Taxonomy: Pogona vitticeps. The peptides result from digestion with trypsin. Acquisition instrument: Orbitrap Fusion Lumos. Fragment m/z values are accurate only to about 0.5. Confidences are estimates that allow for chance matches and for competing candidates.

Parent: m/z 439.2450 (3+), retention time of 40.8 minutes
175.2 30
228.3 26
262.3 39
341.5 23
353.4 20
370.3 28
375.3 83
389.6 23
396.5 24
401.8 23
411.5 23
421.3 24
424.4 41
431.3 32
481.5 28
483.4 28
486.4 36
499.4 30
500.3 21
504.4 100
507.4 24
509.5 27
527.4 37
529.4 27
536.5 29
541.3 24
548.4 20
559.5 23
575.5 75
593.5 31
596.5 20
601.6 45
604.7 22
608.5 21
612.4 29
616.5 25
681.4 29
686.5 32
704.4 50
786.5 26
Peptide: LKQIEEAELSR - 0.99
Formula: C56H98N16O20
Mass error: -0.9 ppm
Explained intensity: 37%
Protein match: Plectin isoform X1 (PLEC, A0A6J0ULI9)
Position in protein: 1582-1592
Species: Pogona vitticeps
Observed mass: 1314.713 Da
Peak annotations: y1 175.2, y2 262.3, b3 370.3, y3 375.3, y10+++ 401.8, b4 483.4, y4 504.4, y5 575.5, b5 612.4, y6 704.4